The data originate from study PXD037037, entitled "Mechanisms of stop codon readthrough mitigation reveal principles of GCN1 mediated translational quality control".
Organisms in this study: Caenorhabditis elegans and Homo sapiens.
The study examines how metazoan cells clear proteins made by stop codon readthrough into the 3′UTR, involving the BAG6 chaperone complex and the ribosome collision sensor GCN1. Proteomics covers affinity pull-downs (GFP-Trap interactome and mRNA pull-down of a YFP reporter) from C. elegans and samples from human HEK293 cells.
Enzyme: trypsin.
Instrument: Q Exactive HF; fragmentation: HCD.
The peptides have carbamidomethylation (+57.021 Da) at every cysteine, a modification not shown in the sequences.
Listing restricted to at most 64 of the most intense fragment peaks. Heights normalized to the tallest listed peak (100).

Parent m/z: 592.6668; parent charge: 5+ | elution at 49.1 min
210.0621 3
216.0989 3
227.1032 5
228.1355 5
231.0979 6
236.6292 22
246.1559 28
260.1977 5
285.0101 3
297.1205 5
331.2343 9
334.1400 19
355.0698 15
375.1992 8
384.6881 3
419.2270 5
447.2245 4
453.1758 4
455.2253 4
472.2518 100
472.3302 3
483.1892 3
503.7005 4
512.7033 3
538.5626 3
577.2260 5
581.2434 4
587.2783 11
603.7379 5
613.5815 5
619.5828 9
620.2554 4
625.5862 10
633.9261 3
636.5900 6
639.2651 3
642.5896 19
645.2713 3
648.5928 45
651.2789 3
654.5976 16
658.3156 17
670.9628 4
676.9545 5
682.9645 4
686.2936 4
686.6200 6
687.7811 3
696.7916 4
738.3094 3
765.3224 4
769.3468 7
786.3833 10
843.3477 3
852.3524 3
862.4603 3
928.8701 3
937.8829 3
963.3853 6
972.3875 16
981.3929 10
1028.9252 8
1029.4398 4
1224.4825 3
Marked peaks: {"y2 +AR": 246.1559, "y3 +E": 375.1992, "y4 +P": 472.2518, "y4 2+": 236.6292, "y5 +D": 587.2783, "y6 +A": 658.3156, "y7 +Q": 786.3833, "b4": 483.1892, "b9 2+": 512.7033, "b10 2+ +E": 577.2260, "b11 +A": 1224.4825, "b13 2+ +PA": 696.7916, "b14 2+ +H": 765.3224, "b17 2+ +TED": 937.8829, "b17 3+": 625.5862, "b18 2+ +S": 981.3929, "b18 3+": 654.5976, "y4-NH3": 455.2253, "y7-NH3": 769.3468, "y7-H2O 2+": 384.6881, "b8-H2O 2+": 453.1758, "b9-H2O 2+": 503.7005, "b11-H2O 2+": 603.7379, "b13-H2O 2+": 687.7811, "b17-H2O 2+": 928.8701, "b18-H2O 2+": 972.3875, "b19-H2O 2+": 1028.9252, "a2": 231.0979, "int(PE)": 227.1032, "int(VQ)": 228.1355, "int(PAHTED)": 651.2789}
Peptide: EESHSSEHTEAPAHTEDSIVQADPEAR - 0.99
Modifications: none | Elemental formula: C120H183N37O51 | Calculated mass: 2958.2864 Da | Protein match: 32 kDa GBP (lec-2, Q20684) | Position in protein: 168-194 | Neutral mass: 2958.298 Da